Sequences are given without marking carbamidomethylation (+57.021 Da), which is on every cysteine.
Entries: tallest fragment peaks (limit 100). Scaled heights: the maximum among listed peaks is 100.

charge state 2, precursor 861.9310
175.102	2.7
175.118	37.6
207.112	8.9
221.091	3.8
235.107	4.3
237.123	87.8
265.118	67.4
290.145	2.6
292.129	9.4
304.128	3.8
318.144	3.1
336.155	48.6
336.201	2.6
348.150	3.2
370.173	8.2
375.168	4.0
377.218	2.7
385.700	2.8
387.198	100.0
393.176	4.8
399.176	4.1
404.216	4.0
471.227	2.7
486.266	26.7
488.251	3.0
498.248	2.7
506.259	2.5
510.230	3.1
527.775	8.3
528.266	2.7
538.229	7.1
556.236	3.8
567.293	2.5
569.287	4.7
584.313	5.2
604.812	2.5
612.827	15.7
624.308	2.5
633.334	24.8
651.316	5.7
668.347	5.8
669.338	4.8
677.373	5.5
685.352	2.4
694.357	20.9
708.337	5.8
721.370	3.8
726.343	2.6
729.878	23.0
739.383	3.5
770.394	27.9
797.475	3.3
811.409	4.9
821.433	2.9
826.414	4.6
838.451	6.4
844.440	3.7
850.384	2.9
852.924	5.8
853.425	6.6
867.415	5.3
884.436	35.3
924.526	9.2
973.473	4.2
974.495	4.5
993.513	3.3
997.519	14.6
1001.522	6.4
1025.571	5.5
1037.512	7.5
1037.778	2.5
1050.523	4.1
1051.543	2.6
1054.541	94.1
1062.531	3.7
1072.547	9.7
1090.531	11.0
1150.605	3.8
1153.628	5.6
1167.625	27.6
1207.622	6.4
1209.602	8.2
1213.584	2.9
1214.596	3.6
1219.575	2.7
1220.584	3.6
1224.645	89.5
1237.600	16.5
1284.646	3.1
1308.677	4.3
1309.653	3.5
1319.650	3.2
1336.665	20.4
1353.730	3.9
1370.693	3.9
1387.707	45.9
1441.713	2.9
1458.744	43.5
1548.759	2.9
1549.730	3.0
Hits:
- TYAYGLGLNHFVPDR (prob. 99%)
PTMs: none
Molecular formula: C80H115N21O22
Precursor mass error: -3.0 ppm
Intensity explained: 85%
Cleavages seen: 14 of 14
Protein match: Retinoid isomerohydrolase (RPE65, Q16518)
Peptide ends: one end was not made by the enzyme
Assigned peaks: 175.118 = y1, 290.145 = y2, 387.198 = y3, 486.266 = y4, 633.334 = y5, 770.394 = y6, 884.436 = y7, 997.519 = y8, 1054.541 = y9, 527.775 = y9(2+), 1167.625 = y10, 584.313 = y10(2+), 1224.645 = y11, 612.827 = y11(2+), 1387.707 = y12, 694.357 = y12(2+), 1458.744 = y13, 729.878 = y13(2+), 811.409 = y14(2+), 265.118 = b2, 336.155 = b3, 556.236 = b5, 726.343 = b7, 1090.531 = b10, 1237.600 = b11, 1336.665 = b12, 370.173 = y3-NH3, 867.415 = y7-NH3, 1037.512 = y9-NH3, 1150.605 = y10-NH3, 1207.622 = y11-NH3, 1370.693 = y12-NH3, 685.352 = y12-H2O(2+), 1441.713 = y13-NH3, 721.370 = y13-NH3(2+), 318.144 = b3-H2O, 538.229 = b5-H2O, 651.316 = b6-H2O, 708.337 = b7-H2O, 1319.650 = b12-NH3, 237.123 = a2, 1062.531 = a10, 1209.602 = a11, 1308.677 = a12, 852.924 = precursor-H2O(2+), 853.425 = precursor-NH3(2+), 207.112 = int YA-CO, 221.091 = int YG, 235.107 = int YA, 292.129 = int AYG, 399.176 = int NHF, 498.248 = int NHFV

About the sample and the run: The sample analysed here came from Homo sapiens. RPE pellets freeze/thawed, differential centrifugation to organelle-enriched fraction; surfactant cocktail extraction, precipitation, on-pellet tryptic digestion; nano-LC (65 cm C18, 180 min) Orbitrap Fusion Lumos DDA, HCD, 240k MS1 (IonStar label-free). Sample details: material: retinal pigment epithelium, organelle-enriched fraction; clinical group: early AMD (Minnesota Grading System stage 2). Digestion of the proteins employed trypsin. These spectra were measured on Orbitrap Fusion Lumos.